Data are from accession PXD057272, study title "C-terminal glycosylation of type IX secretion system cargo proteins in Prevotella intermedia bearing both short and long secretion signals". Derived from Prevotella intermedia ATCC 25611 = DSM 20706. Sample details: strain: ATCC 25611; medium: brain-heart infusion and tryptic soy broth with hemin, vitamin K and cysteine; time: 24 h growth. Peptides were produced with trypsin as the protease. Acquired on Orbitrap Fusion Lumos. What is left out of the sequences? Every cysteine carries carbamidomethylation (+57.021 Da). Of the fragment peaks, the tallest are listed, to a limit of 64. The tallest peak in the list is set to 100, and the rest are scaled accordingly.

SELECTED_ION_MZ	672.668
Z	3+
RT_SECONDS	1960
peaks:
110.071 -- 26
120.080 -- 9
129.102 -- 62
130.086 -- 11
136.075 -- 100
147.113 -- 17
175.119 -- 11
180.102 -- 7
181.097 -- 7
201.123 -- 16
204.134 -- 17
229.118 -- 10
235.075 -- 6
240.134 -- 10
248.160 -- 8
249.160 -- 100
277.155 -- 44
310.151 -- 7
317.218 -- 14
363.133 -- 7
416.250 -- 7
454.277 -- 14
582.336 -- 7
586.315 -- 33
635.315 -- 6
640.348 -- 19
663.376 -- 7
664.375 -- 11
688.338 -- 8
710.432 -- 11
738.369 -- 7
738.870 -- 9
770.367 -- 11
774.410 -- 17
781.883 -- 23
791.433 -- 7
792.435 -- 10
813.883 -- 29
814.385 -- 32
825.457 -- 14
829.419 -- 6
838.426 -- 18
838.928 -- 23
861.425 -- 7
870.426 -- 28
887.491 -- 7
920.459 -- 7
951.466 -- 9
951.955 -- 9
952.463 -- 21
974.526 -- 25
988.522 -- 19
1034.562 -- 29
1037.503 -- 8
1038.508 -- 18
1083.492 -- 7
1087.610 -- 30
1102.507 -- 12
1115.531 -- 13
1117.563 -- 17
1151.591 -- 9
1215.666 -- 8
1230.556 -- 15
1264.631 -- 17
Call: LYLSM[+15.9949]QFEYDKQHLGK 0.99
Modified residues: oxidation on M5
Elemental formula: C92H138N22O27S
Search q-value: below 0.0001
Residues whose order the peaks leave open: M5-Q6
Peaks accounted for:
110.071 → imm. H
120.080 → imm. F
129.102 → y1-H2O
130.086 → y1-NH3
136.075 → imm. Y
147.113 → y1
201.123 → internal LS
204.134 → y2
235.075 → internal SM[+15.9949]
249.160 → a2
277.155 → b2
317.218 → y3
363.133 → internal SM[+15.9949]Q
454.277 → y4
582.336 → y5
688.338 → y11-NH3++
710.432 → y6
738.369 → y12-CH4SO++
738.870 → y12-CH4SO++ isotope
770.367 → y12++
781.883 → y13-CH4SO++
813.883 → y13++
814.385 → y13++ isotope
825.457 → y7
838.426 → y14-CH4SO++
838.928 → y14-CH4SO++ isotope
861.425 → y14-H2O++
870.426 → y14++
951.955 → y15++
988.522 → y8
1117.563 → y9
1264.631 → y10